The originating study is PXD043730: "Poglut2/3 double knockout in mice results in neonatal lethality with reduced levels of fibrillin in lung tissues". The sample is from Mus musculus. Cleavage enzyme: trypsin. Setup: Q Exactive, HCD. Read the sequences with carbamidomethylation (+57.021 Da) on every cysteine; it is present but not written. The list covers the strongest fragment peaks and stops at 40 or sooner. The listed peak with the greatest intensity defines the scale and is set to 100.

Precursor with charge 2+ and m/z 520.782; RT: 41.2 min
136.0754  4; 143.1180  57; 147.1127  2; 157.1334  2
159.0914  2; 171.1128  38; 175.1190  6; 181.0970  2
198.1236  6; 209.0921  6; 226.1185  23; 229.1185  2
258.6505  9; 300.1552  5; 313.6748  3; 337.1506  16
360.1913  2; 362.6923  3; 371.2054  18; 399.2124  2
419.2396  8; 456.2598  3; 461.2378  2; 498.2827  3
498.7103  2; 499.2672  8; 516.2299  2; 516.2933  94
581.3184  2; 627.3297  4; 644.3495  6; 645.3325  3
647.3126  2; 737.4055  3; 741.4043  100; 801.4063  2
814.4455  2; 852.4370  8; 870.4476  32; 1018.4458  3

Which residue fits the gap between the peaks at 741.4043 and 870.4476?
The gap amounts to 129.0433; the matching residue is glutamate (E) at residue mass 129.0426.

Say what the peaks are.
175.1190 = y1 | 419.2396 = y3 | 516.2933 = y4 | 258.6505 = y4 2+ | 644.3495 = y5 | 741.4043 = y6 | 371.2054 = y6 2+ | 870.4476 = y7 | 171.1128 = b2 | 300.1552 = b3 | 498.2827 = y4-H2O | 499.2672 = y4-NH3 | 627.3297 = y5-NH3 | 362.6923 = y6-NH3 2+ | 852.4370 = y7-H2O | 143.1180 = a2 | 198.1236 = internal PQ-CO | 226.1185 = internal PQ | 229.1185 = internal VE

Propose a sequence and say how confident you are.
AVEPQPPFR
P(correct): 99%
Close rivals: none in contention

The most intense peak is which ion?
Peak at m/z 741.4043, assigned y6: the last 6 residues (PQPPFR), charge 1+.

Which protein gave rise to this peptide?
Lysyl oxidase homolog 1 (Loxl1, P97873), residues 350 to 358.

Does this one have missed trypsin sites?
It has none.